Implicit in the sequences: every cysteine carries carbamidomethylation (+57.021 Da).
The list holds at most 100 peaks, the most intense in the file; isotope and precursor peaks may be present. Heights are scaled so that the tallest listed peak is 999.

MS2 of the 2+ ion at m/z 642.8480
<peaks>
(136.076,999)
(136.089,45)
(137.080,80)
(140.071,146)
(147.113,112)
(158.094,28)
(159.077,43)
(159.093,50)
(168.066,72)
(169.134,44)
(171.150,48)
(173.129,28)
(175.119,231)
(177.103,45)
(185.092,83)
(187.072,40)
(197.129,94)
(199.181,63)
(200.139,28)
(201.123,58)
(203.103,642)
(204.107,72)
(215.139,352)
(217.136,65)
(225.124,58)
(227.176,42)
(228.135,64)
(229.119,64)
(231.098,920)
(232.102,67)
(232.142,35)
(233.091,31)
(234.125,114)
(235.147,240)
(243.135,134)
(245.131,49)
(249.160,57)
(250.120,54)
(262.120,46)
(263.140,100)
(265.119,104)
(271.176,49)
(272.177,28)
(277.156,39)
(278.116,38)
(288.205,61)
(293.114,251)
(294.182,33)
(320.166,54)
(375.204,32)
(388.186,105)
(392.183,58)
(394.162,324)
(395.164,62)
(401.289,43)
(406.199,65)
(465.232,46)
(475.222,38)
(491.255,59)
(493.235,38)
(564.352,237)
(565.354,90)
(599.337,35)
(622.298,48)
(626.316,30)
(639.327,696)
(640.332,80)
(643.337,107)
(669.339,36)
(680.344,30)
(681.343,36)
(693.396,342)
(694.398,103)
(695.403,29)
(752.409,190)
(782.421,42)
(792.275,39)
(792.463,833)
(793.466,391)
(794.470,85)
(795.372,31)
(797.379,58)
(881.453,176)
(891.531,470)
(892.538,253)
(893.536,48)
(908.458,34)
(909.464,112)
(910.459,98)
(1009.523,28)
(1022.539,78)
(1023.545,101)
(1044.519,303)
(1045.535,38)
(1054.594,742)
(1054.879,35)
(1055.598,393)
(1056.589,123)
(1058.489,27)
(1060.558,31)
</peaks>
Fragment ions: 175.119 = y1, 288.205 = y2, 401.289 = y3, 564.352 = y4, 693.396 = y5, 792.463 = y6, 891.531 = y7, 1054.594 = y8, 231.098 = b2, 394.162 = b3, 493.235 = b4, 158.094 = y1-NH3, 271.176 = y2-NH3, 475.222 = b4-H2O, 203.103 = a2, 465.232 = a4, 199.181 = internal II-CO, 201.123 = internal VE-CO, 227.176 = internal II, 229.119 = internal VE, 235.147 = internal YV-CO, 249.160 = internal YI-CO, 263.140 = internal YV, 265.119 = internal EY-CO, 277.156 = internal YI, 293.114 = internal EY, 392.183 = internal EYV, 491.255 = internal EYVV, 136.076 = Imm-Y, 137.080 = Imm-Y+i, 204.107 = a2+i, 232.102 = b2+i, 395.164 = b3+i, 565.354 = y4+i, 694.398 = y5+i, 695.403 = y5+2i, 793.466 = y6+i, 794.470 = y6+2i, 892.538 = y7+i, 893.536 = y7+2i, 1055.598 = y8+i
Possible identities: {"TEYVVEYIIR": "almost certain, 99%"}
PTMs: none
Molecular formula: C60H93N13O18
Cleavages seen: 8 of 9
Measured neutral mass: 1283.681 Da
Order taken from the database: T1-E2
Looks chimeric with: EIYELPFYGR [z=2] - 232.142 = y2, 243.135 = b2, 406.199 = b3, 639.327 = y5, 752.409 = y6, 881.453 = y7, 1044.519 = y8

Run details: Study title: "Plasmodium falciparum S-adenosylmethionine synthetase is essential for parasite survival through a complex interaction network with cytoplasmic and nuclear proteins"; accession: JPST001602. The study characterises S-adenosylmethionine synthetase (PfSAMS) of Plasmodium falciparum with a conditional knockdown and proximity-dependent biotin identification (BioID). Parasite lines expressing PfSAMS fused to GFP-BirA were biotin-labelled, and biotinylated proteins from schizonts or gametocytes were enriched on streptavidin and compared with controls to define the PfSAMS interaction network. The protease here was trypsin. Precursor fragmentation: HCD.